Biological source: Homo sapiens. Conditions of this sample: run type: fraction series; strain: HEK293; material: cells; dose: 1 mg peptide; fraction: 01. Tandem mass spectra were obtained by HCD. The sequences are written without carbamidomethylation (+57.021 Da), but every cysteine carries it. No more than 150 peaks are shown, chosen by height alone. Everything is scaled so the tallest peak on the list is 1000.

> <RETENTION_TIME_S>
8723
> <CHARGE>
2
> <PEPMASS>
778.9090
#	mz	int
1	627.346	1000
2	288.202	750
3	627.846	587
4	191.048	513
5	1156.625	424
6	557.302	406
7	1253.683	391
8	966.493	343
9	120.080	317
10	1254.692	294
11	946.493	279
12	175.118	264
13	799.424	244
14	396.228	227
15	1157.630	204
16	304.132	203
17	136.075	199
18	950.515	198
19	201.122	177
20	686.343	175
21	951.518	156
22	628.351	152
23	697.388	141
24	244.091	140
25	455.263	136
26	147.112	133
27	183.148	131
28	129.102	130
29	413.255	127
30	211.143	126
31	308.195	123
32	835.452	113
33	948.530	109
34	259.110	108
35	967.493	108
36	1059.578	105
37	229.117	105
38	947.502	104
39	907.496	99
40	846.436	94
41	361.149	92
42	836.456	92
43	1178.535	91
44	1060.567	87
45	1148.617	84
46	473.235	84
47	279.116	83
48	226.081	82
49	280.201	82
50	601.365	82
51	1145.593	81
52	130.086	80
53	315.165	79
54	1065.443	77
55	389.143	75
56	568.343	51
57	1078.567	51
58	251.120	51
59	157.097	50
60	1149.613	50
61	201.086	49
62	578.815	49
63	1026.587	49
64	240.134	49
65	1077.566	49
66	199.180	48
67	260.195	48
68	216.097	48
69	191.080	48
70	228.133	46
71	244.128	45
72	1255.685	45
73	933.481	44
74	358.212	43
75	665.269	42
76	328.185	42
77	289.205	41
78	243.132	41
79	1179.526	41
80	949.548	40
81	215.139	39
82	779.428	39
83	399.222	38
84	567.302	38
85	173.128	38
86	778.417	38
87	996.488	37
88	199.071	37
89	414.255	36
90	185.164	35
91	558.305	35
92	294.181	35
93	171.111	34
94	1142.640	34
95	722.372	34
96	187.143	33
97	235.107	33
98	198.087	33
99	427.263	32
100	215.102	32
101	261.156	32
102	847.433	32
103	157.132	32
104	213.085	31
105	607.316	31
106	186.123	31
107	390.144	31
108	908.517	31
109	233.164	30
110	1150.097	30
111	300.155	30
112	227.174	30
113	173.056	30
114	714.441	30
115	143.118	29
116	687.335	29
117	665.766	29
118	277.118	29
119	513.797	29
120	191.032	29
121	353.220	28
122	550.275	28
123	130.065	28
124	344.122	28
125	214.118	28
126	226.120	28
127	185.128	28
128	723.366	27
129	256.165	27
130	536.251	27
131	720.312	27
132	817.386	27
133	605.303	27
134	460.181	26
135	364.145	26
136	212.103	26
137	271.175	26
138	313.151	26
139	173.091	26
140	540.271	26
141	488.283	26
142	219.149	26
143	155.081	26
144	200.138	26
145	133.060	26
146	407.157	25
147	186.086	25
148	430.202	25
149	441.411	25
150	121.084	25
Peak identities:
m/z 627.346: y11(2+)
m/z 288.202: y2
m/z 627.846: y11(2+) isotope
m/z 191.048: b1
m/z 1156.625: y10
m/z 557.302: y5
m/z 1253.683: y11
m/z 120.080: F immonium
m/z 1254.692: y11 isotope
m/z 946.493: y8
m/z 175.118: y1
m/z 799.424: y7
m/z 1157.630: y10 isotope
m/z 304.132: b2
m/z 201.122: internal DL-CO
m/z 686.343: y6
m/z 628.351: y11(2+) 2nd isotope
m/z 697.388: internal PPLFLE
m/z 455.263: internal PPLF
m/z 183.148: internal LP-CO
m/z 211.143: internal LP
m/z 308.195: internal LPP
m/z 1059.578: y9
m/z 229.117: internal DL
m/z 947.502: y8 isotope
m/z 568.343: internal PPLFL
m/z 578.815: y10(2+)
m/z 240.134: b2-CH4SO
m/z 1255.685: y11 2nd isotope
m/z 358.212: internal PLF
m/z 289.205: y2 isotope
m/z 243.132: internal LE
m/z 215.139: internal LE-CO
m/z 558.305: y5 isotope
m/z 173.056: internal GD
m/z 271.175: y2-NH3
m/z 540.271: y5-NH3
m/z 155.081: internal PG
m/z 121.084: F immonium isotope
Interpretation: (carb)-M(ox)LPPLFLEPGDLR (confident)
Matched intensity: 56%
Cleavages seen: 10 of 12
Protein: Cytochrome c oxidase subunit 2 (MT-CO2, P00403)
Stretches of unproven order: P9-D11